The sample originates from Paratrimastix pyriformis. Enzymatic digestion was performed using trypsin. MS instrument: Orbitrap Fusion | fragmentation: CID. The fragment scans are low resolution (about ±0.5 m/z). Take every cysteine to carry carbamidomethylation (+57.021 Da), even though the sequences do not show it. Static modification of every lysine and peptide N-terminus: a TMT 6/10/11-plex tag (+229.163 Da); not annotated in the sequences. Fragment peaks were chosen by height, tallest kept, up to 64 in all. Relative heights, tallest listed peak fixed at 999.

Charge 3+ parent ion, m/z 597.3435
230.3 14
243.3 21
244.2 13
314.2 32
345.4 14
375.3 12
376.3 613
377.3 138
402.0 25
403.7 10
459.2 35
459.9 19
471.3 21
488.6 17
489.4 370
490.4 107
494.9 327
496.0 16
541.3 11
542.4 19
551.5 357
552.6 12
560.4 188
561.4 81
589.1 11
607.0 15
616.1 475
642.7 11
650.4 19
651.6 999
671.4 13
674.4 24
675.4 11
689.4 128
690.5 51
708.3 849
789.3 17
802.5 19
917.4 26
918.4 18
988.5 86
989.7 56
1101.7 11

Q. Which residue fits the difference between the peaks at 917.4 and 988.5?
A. Observed difference: 71.1. Matching residue: alanine (A). Residue mass: 71.0.

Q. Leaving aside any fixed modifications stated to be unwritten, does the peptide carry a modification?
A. No, none to report.

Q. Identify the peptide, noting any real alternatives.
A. EAMLDQALEAIK
Posterior probability: 99%

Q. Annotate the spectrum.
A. y1 (376.3) | y1 13C (377.3) | y5++ (402.0) | b6++ (459.2) | y2-H2O (471.3) | y2 (489.4) | y2 13C (490.4) | b7++ (494.9) | b8++ (551.5) | y3 (560.4) | b9++ (616.1) | b10++ (651.6) | b4 (674.4) | b4 13C (675.4) | y4 (689.4) | y4 13C (690.5) | b11++ (708.3) | b6 (917.4) | b6 13C (918.4) | b7 (988.5) | b7 13C (989.7)